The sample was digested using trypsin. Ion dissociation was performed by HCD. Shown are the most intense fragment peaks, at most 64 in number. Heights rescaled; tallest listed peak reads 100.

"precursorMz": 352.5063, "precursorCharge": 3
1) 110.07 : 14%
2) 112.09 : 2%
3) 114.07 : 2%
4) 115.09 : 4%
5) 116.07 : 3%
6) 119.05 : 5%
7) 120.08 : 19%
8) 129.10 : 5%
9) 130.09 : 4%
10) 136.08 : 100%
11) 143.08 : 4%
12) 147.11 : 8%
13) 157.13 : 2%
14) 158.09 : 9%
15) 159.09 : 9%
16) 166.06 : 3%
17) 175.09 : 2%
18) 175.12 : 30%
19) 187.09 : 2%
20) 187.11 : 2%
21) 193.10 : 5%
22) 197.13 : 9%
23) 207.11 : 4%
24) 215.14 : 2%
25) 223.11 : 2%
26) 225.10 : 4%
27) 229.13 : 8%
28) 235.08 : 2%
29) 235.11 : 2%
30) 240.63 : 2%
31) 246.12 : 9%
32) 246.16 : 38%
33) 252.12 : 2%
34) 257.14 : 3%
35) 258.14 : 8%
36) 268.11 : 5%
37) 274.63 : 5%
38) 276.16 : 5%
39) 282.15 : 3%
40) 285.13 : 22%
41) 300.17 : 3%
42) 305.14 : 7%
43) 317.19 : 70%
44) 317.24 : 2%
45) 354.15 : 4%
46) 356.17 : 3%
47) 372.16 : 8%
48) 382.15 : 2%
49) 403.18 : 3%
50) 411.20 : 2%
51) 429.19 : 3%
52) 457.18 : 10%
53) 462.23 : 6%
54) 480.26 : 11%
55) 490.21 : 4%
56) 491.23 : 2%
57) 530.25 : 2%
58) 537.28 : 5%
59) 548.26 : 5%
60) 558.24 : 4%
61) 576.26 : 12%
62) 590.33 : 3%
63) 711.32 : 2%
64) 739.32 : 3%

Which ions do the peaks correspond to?
H immonium (110.07); R-NH3 immonium (112.09); AA-CO internal (115.09); F immonium (120.08); Y immonium (136.08); AA internal (143.08); y1-NH3 (158.09); y1 (175.12); SF-CO internal (207.11); HS internal (225.10); y2-NH3 (229.13); SF internal (235.11); y4++ (240.63); y2 (246.16); a2 (257.14); b2 (285.13); y3-NH3 (300.17); y3 (317.19); b3-H2O (354.15); b3 (372.16); HSFG internal (429.19); y4 (480.26); y5 (537.28); a5 (548.26); b5-H2O (558.24); b5 (576.26); a6 (711.32); b6 (739.32)

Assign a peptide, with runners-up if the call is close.
FHSFGYAAR
Certainty: very strong, 99%
Alternatives: n/a

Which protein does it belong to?
Heat shock 70 kDa protein 12A (HSPA12A, O43301, Homo sapiens), residues 111 to 119; the same sequence is also encoded elsewhere (other genes: 1).

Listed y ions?
y1, y2, y3, y4 and y5.

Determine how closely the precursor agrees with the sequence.
Taking 352.5068 as the calculated m/z, the error equals -1.3 ppm.